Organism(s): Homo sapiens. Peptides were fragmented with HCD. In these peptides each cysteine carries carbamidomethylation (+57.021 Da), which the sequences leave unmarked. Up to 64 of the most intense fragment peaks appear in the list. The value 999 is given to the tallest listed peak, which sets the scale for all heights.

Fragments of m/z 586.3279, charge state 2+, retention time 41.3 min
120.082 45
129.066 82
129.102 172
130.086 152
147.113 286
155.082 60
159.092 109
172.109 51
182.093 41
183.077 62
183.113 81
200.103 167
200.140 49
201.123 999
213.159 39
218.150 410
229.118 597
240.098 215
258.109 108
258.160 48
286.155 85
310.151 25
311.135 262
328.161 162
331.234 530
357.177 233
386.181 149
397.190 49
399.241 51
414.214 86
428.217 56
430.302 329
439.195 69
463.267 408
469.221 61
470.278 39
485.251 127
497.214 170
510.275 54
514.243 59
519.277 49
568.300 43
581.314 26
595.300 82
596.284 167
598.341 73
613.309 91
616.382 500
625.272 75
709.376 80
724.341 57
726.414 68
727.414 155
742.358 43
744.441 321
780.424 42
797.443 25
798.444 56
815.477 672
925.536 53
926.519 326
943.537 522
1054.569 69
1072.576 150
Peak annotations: 201.123 is a2, 815.477 is y7, 229.118 is b2, 331.234 is y3, 943.537 is y8, 616.382 is y5, 218.150 is y2, 430.302 is y4, 926.519 is y8-NH3, 744.441 is y6, 147.113 is y1, 357.177 is b3, 240.098 is internal EQ-H2O, 129.102 is y1-H2O, 200.103 is internal QA, 328.161 is internal QAQ, 727.414 is y6-NH3, 130.086 is y1-NH3, 1072.576 is y9, 386.181 is internal AQW, 485.251 is internal AQWV, 159.092 is Imm-W, 258.109 is internal EQ, 414.214 is internal QWV, 286.155 is internal WV, 1054.569 is y9-H2O, 514.243 is internal QAQW, 724.341 is b6-H2O, 798.444 is y7-NH3, 428.217 is b4, 172.109 is internal QA-CO, 399.241 is internal WVL, 200.140 is y2-H2O, 258.160 is internal WV-CO, 742.358 is b6, 470.278 is internal WVLA, 213.159 is internal VL
Sequences that fit:
1. VEQAQWVLAK | 0.99
Mods: none; Molecular formula: C54H86N14O15; Monoisotopic mass: 1170.6397 Da; Precursor error: +1.3 ppm; Intensity explained: 78%; Cleavages seen: 9 of 9; Protein: CUE domain-containing protein 2 (CUEDC2, Q9H467); Protein positions: 161-170; Observed mass: 1170.641 Da; Order not shown by the fragments: none